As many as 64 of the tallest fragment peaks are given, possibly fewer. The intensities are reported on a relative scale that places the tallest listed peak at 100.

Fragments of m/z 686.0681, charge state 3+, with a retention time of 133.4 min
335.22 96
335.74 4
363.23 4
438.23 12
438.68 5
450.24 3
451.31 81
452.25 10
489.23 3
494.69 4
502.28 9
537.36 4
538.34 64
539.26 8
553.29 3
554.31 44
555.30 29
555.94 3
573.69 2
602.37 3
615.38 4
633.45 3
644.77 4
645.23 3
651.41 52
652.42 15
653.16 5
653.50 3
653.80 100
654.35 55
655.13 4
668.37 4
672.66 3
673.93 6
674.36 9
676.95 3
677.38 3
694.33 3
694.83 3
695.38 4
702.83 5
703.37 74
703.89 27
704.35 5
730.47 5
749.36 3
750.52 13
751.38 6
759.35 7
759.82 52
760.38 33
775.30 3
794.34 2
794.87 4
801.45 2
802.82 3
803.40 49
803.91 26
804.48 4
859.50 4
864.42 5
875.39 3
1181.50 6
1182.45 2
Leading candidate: (tmtpro)-ALLQEFDNAVLSK(tmtpro), 99%
Precursor error: -1.8 ppm
Explained intensity: 53%
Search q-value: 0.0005
Taxon: Homo sapiens
Neutral mass: 2055.182 Da
Residues the ladder does not order: A1-L2, F6-A9
Peak assignments: 451.31 (y1); 452.25 (y1 iso1); 489.23 (b2); 538.34 (y2); 539.26 (y2 iso1); 602.37 (b3); 633.45 (y3-H2O); 651.41 (y3); 652.42 (y3 iso1); 653.80 (b9(2+)); 703.37 (b10(2+)); 730.47 (b4); 750.52 (y4); 751.38 (y4 iso1); 759.82 (b11(2+)); 803.40 (b12(2+)); 859.50 (b5)

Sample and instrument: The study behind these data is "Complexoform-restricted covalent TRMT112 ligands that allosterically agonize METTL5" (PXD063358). The biological material was derived from Homo sapiens. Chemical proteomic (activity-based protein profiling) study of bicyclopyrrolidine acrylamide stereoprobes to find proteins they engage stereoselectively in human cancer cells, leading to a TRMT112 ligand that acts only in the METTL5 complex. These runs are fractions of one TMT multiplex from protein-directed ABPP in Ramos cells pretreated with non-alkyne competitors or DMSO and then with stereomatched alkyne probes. Sample details: strain: Ramos; material: cells; extract: streptavidin enrichment of probe-labelled proteins (protein-directed ABPP); method: TMT multiplex, MS3, Orbitrap; multiplexed conditions: DMSO or competitors FWG-1A, FWG-1B, FWG-2A, FWG-2B (50 µM, 3 h) followed by alkyne probes FWG-3A, FWG-3B, FWG-4A, FWG-4B (10 µM, 1 h); fraction: 08. Digestion of the proteins employed trypsin. The data were collected using CID fragmentation. Low-resolution MS/MS; allow 0.5 m/z on fragment masses.